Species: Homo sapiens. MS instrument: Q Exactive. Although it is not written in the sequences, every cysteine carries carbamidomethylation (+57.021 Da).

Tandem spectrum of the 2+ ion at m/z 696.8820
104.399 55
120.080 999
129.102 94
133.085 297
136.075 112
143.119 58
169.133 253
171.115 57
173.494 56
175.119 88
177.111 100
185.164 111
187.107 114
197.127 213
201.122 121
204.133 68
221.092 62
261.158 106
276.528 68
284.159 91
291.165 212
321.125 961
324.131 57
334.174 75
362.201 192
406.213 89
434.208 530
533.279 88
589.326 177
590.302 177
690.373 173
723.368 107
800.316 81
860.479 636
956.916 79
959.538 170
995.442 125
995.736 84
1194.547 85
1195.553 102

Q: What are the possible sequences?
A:
1) (+42.01)-MFLVGLTGGIASGK - 99%

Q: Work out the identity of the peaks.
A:
| m/z | ion |
|---|---|
| 120.080 | immonium F |
| 321.125 | b2 |
| 860.479 | y10 |
| 434.208 | b3 |
| 291.165 | y3 |
| 362.201 | y4 |
| 590.302 | b5 |
| 589.326 | y7 |
| 690.373 | y8 |
| 959.538 | y11 |
| 187.107 | y2-NH3 |
| 261.158 | int. FL |
| 129.102 | y1-H2O |
| 406.213 | a3 |
| 533.279 | b4 |
| 204.133 | y2 |
| 143.119 | int. GL-CO |
| 171.115 | int. GL |

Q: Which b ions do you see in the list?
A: b2, b3, b4 and b5.

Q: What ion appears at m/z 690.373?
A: m/z 690.373 = y8; the last 8 residues (TGGIASGK), charge 1+.

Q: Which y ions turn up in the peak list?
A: y2, y3, y4, y7, y8, y10 and y11.

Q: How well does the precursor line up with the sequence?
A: Using the theoretical m/z of 696.8814, one obtains an error of +0.8 ppm.